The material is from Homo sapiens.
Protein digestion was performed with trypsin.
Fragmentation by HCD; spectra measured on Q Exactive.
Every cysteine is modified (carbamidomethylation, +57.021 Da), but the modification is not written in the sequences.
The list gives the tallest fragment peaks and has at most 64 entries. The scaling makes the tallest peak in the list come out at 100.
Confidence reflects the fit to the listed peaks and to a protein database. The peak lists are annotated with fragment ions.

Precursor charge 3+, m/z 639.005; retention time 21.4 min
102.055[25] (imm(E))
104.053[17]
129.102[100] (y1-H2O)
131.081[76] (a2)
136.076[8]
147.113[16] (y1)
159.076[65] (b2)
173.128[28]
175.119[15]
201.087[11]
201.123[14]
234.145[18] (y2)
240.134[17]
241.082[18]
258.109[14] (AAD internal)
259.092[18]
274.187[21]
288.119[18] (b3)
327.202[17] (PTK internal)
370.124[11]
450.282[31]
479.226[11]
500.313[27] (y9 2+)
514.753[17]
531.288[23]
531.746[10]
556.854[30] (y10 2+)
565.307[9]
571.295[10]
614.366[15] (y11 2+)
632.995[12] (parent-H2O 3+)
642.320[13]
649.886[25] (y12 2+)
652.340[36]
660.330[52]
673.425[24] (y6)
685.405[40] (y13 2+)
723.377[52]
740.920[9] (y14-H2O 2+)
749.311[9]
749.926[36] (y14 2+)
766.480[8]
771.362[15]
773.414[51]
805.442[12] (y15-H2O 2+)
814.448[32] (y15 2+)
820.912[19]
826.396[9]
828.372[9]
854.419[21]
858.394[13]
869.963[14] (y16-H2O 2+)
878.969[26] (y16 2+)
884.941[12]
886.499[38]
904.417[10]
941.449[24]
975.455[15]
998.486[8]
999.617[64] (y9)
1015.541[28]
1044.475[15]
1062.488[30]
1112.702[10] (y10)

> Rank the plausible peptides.
SAEEEAADLPTKPTKISK
Confidence: firm, 99%

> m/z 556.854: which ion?
m/z 556.854 is due to y10 2+, that is, the last 10 residues (LPTKPTKISK), charge 2+.